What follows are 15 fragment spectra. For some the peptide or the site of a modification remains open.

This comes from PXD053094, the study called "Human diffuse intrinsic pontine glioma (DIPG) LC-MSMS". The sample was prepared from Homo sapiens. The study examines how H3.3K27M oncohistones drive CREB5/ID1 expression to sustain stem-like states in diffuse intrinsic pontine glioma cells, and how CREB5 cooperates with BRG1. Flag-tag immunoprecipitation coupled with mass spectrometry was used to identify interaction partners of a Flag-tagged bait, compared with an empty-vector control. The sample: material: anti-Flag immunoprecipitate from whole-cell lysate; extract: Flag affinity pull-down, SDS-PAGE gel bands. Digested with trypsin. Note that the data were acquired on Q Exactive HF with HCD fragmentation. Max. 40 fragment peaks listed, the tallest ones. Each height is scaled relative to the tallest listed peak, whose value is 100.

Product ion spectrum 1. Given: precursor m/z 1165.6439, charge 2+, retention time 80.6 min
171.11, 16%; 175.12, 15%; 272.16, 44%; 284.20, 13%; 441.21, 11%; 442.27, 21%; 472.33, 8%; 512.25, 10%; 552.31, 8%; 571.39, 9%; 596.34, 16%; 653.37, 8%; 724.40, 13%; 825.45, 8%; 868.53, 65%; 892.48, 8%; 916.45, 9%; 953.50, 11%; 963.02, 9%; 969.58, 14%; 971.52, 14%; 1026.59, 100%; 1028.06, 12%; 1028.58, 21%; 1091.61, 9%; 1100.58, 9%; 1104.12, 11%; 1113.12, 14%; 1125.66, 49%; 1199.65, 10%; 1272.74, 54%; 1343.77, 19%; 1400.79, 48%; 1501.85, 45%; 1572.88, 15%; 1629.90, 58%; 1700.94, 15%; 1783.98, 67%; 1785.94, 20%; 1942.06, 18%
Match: unknown

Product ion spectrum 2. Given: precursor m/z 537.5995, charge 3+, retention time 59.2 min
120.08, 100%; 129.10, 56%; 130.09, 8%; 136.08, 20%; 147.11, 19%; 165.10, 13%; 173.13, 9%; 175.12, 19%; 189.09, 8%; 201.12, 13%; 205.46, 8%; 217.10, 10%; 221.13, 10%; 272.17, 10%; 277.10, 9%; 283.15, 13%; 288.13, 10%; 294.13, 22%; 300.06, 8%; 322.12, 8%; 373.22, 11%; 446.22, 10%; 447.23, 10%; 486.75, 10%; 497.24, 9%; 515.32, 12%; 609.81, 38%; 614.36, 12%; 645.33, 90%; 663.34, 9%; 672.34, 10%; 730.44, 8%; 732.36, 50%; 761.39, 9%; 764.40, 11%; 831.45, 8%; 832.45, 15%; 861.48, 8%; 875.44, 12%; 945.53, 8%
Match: FC(pam)AFVQEAESRPR (90%)
Peak identities: 120.08 immonium F, 175.12 y1, 272.17 y2, 294.13 a2, 322.12 b2, 609.81 y10^2+, 645.33 y11^2+, 732.36 y12^2+

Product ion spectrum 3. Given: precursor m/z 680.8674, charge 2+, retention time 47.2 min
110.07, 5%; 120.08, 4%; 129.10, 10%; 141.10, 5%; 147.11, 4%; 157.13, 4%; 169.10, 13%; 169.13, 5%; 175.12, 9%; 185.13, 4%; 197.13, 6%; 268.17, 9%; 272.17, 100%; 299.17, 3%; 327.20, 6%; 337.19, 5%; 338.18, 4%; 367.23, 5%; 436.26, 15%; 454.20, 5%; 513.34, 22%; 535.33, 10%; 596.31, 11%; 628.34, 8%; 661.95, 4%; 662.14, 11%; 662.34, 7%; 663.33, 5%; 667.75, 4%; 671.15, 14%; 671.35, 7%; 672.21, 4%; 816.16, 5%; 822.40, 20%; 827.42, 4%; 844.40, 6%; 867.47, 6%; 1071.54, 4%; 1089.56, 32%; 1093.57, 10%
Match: APVPEPTKPGDPR (75%)
Peak identities: 141.10 a2, 169.10 b2, 169.13 internal PV-CO, 175.12 y1, 197.13 internal PV, 268.17 b3, 272.17 y2, 327.20 internal PTK, 596.31 internal PTKPGD, 867.47 y8, 1071.54 b11-H2O, 1089.56 b11, 1093.57 y10

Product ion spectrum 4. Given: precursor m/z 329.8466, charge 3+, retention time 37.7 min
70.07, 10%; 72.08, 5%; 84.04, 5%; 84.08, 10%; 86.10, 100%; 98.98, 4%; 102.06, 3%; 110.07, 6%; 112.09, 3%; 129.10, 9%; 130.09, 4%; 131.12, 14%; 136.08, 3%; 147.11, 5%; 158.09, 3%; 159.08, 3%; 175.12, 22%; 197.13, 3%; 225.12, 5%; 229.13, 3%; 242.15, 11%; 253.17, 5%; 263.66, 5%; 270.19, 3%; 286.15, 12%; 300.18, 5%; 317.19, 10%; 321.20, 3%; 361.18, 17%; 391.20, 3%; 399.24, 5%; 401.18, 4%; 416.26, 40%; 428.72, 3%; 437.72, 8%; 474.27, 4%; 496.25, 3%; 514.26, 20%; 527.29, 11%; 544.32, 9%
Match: LREDLE(cam)R (90%)
Peak identities: 84.04 immonium E-H2O, 86.10 immonium L/I, 102.06 immonium E, 112.09 immonium R-NH3, 158.09 y1-NH3, 175.12 y1, 253.17 b2-NH3, 270.19 b2, 286.15 internal RE, 361.18 y2, 399.24 b3, 401.18 internal RED, 428.72 y6-H2O^2+, 437.72 y6^2+, 474.27 y3, 496.25 b4-H2O, 514.26 b4

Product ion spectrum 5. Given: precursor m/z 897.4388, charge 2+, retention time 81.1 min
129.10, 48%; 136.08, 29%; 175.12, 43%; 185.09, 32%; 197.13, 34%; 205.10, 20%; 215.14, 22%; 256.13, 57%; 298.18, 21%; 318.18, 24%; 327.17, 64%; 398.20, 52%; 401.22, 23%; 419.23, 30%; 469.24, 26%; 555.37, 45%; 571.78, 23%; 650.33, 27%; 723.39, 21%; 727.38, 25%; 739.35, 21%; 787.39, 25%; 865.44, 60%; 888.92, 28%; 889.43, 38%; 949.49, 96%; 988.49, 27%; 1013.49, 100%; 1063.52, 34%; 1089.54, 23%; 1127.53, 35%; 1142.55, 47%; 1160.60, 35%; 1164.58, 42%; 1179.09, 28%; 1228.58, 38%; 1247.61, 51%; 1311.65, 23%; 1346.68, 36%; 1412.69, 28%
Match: GFITFTNPEHASVAM(ox)R (99%)
Peak identities: 175.12 y1, 205.10 b2, 318.18 b3, 401.22 b4-H2O, 419.23 b4, 650.33 y6, 723.39 y7-CH4SO, 787.39 y7, 865.44 precursor-CH4SO^2+, 888.92 precursor-NH3^2+, 889.43 precursor-NH3^2+ isotope, 949.49 y9-CH4SO, 1013.49 y9, 1127.53 y10, 1164.58 y11-CH4SO, 1228.58 y11, 1311.65 y12-CH4SO, 1412.69 y13-CH4SO

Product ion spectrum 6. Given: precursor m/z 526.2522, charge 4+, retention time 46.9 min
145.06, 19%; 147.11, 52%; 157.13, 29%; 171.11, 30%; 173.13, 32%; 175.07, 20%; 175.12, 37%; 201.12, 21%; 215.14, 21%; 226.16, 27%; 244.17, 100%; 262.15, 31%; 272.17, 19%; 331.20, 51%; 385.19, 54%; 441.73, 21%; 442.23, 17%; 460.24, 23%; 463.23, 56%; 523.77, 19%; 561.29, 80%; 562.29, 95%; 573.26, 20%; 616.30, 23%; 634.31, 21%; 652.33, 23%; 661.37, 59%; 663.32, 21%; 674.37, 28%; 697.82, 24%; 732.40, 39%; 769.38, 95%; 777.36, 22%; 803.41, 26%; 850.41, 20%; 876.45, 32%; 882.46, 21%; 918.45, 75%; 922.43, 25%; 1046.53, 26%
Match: GGSGSHNW(ox)GTVKDELTESPK (60%) / GGSGSH(ox)NWGTVKDELTESPK (5%)
Peak identities, taking the likeliest candidate: 145.06 internal GS, 147.11 y1, 173.13 internal TV-CO, 201.12 internal TV, 215.14 internal LT, 226.16 y2-H2O, 244.17 y2, 331.20 y3, 442.23 y4-H2O, 460.24 y4, 523.77 y9^2+, 561.29 y5, 634.31 y17^3+, 652.33 y12^2+, 663.32 y18^3+, 674.37 y6, 803.41 y7, 918.45 y8, 922.43 y16^2+, 1046.53 y9

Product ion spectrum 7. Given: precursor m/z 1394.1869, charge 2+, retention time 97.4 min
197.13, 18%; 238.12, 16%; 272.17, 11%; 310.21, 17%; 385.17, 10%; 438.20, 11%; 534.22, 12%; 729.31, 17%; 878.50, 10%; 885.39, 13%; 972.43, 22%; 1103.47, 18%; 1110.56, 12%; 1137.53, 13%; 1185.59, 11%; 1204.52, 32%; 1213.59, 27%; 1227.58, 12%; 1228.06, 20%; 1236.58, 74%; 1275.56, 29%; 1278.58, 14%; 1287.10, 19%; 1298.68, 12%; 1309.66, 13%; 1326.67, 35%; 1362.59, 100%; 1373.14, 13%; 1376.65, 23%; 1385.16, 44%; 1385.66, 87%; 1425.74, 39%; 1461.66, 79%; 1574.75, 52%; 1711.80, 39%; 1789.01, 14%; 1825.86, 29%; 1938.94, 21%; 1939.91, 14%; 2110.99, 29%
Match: LTTPTYGDLNHLVSLTM(ox)SGITTS(ph)LR (45%) / LTTPTYGDLNHLVSLTM(ox)S(ph)GITTSLR (20%) / LTTPTYGDLNHLVS(ph)LTM(ox)SGITTSLR (5%) / LTTPTYGDLNHLVSLTM(ox)SGITT(ph)SLR (5%)
Peak identities, taking the likeliest candidate: 197.13 b2-H2O, 1137.53 y20^2+, 1213.59 b11, 1227.58 y22-H2O^2+, 1228.06 y22-NH3^2+, 1236.58 y22^2+, 1278.58 y23-NH3^2+, 1287.10 y23^2+, 1309.66 b12-NH3, 1326.67 b12, 1362.59 y12, 1385.16 precursor-H2O^2+, 1385.66 precursor-NH3^2+, 1425.74 b13, 1461.66 y13, 1574.75 y14, 1711.80 y15, 1825.86 y16, 1938.94 y17, 2110.99 y19

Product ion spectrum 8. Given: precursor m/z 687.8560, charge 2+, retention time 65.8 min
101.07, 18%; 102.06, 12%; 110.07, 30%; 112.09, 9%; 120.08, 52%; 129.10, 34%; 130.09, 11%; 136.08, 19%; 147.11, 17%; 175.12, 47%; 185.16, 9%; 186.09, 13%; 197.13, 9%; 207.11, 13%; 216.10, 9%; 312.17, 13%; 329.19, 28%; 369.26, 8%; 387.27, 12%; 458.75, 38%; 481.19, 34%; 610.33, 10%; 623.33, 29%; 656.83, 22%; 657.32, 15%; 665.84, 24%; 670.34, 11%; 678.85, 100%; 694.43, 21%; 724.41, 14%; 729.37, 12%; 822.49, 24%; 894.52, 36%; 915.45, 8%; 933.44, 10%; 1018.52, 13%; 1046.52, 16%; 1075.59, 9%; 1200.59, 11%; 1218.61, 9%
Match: unknown

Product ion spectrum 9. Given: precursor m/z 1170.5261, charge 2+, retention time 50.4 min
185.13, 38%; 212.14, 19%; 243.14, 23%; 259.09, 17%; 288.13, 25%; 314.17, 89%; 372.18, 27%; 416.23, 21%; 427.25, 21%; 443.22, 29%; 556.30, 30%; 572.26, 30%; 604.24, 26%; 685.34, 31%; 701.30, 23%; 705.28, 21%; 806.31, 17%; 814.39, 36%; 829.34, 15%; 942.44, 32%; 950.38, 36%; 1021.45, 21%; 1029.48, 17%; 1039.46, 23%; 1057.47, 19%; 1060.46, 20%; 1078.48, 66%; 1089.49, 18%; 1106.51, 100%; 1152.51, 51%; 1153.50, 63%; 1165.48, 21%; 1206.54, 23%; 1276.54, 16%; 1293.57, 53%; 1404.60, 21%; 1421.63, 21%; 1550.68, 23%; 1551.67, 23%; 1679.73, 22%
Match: IAELEEEQSQGSTTNSDWM(cam)K (25%) / IAELEEEQSQGSTTNSD(cam)WMK (15%)
Peak identities, taking the likeliest candidate: 185.13 b2, 314.17 b3, 372.18 internal ELE, 427.25 b4, 443.22 internal AELE, 556.30 b5, 685.34 b6, 814.39 b7, 942.44 b8, 1021.45 y8-H2O, 1029.48 b9, 1039.46 y8, 1078.48 y18^2+, 1165.48 y10-H2O, 1293.57 y11-H2O

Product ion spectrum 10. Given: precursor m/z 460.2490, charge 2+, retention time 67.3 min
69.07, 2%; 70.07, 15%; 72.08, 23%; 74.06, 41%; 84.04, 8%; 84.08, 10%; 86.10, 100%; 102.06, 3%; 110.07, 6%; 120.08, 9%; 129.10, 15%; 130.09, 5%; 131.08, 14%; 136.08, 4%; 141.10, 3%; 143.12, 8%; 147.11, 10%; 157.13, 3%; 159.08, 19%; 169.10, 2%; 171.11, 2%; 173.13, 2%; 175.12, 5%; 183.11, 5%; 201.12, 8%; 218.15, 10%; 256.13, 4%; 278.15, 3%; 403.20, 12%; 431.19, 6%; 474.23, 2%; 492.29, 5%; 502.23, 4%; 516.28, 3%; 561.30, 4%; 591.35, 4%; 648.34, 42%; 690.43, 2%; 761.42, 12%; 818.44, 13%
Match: TGISD(-h2o)VFAK (85%)
Peak identities: 72.08 immonium V, 74.06 a1, 84.08 immonium K-NH3, 86.10 immonium L/I, 120.08 immonium F, 129.10 y1-H2O, 130.09 y1-NH3, 131.08 a2, 143.12 internal GI-CO, 147.11 y1, 159.08 b2, 171.11 internal GI, 201.12 y2-NH3, 218.15 y2, 431.19 internal SD(-h2o)VF, 561.30 y5, 648.34 y6, 761.42 y7, 818.44 y8

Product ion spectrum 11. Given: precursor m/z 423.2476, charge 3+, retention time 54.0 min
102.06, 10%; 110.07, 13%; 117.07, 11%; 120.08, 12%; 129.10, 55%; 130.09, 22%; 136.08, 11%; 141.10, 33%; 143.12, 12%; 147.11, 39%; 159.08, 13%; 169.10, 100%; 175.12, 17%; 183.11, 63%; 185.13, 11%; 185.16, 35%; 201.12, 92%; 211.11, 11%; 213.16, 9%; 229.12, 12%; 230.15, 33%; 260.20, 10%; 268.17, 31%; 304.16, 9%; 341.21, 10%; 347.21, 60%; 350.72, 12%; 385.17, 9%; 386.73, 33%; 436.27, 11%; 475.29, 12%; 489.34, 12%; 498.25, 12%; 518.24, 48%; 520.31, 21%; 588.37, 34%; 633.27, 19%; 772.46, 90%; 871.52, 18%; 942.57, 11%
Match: EVPAVPE(cam)TLKK (70%)
Peak identities: 102.06 a1, 129.10 y1-H2O, 130.09 y1-NH3, 147.11 y1, 201.12 a2, 211.11 b2-H2O, 229.12 b2, 268.17 internal VPA, 347.21 y9^3+, 385.17 internal PE(cam)T, 386.73 y6^2+, 436.27 y7^2+, 489.34 y4, 498.25 internal PE(cam)TL, 520.31 y9^2+, 772.46 y6, 871.52 y7, 942.57 y8

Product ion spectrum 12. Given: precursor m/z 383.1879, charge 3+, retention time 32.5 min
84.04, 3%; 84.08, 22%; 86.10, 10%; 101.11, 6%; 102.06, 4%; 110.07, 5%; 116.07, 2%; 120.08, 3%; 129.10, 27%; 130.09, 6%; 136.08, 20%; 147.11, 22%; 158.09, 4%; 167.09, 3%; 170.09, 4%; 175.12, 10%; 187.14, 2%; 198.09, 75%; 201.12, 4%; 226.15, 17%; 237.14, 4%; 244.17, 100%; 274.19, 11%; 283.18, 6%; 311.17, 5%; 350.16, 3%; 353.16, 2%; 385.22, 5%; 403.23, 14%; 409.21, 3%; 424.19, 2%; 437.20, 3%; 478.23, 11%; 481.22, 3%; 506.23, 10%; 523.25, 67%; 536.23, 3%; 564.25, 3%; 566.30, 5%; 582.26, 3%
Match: (cam)-SAHAGTYEVR (45%) / SAH(cam)AGTYEVR (30%)
Peak identities, taking the likeliest candidate: 84.04 immonium E-H2O, 102.06 immonium E, 110.07 immonium H, 136.08 immonium Y, 158.09 y1-NH3, 175.12 y1, 198.09 b2-H2O, 274.19 y2, 353.16 b3, 385.22 y3-H2O, 403.23 y3, 424.19 b4, 481.22 b5, 564.25 b6-H2O, 566.30 y4, 582.26 b6

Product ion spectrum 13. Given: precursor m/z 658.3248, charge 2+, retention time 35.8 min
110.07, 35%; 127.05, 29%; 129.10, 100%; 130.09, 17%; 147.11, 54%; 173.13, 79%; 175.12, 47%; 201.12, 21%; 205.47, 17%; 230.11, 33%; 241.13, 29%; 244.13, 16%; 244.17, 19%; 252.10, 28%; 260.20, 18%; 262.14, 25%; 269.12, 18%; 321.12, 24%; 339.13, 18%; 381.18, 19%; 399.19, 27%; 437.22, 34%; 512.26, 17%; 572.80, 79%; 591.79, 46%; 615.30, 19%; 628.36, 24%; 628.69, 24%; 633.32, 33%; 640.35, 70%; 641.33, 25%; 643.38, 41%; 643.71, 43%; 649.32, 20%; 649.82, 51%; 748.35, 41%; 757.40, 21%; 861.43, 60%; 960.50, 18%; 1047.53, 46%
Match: (cam)-NPSVIDKQDKD (30%)
Peak identities: 241.13 a2, 244.13 y2-H2O, 252.10 b2-NH3, 262.14 y2, 269.12 b2, 339.13 b3-NH3, 437.22 b4-H2O, 572.80 y10^2+, 633.32 y5, 649.82 precursor-NH3^2+, 748.35 y6, 861.43 y7, 960.50 y8, 1047.53 y9

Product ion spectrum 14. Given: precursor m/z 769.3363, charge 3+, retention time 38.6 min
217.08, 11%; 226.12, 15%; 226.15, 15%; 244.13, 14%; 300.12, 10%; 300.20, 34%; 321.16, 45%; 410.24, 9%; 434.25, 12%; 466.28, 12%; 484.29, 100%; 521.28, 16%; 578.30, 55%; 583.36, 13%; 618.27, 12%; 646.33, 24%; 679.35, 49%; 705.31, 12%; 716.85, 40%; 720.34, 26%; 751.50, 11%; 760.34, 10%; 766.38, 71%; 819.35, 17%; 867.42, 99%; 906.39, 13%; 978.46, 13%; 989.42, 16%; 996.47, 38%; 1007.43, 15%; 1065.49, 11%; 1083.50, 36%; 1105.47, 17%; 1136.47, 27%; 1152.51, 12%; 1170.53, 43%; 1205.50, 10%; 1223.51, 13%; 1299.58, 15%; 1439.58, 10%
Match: DKTGTDSNSTESSETSTGSLC(pam)K (75%)
Peak identities: 217.08 internal TD, 226.12 b2-H2O, 244.13 b2, 321.16 y2, 434.25 y3, 521.28 y4, 578.30 y5, 618.27 b6, 679.35 y6, 705.31 b7, 766.38 y7, 819.35 b8, 867.42 y8, 906.39 b9, 978.46 y9-H2O, 989.42 b10-H2O, 996.47 y9, 1007.43 b10, 1065.49 y10-H2O, 1083.50 y10, 1136.47 b11, 1152.51 y11-H2O, 1170.53 y11, 1205.50 b12-H2O, 1223.51 b12, 1299.58 y12, 1439.58 b14

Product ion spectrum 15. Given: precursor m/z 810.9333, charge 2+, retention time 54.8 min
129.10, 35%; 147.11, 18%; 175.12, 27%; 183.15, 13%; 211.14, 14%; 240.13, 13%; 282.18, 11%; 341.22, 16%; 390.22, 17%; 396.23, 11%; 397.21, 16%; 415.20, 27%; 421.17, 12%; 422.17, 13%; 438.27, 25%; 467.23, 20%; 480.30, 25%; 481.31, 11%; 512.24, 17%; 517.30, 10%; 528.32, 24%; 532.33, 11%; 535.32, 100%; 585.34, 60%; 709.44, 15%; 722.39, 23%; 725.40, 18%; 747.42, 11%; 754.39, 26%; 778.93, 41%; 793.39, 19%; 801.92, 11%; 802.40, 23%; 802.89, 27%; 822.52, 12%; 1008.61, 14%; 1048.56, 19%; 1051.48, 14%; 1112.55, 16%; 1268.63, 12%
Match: (cam)-NPDTQWITKPVHK (40%)
Peak identities: 129.10 y1-H2O, 147.11 y1, 480.30 y4, 709.44 y6, 725.40 y12^2+, 801.92 precursor-H2O^2+, 802.40 precursor-NH3^2+, 822.52 y7, 1008.61 y8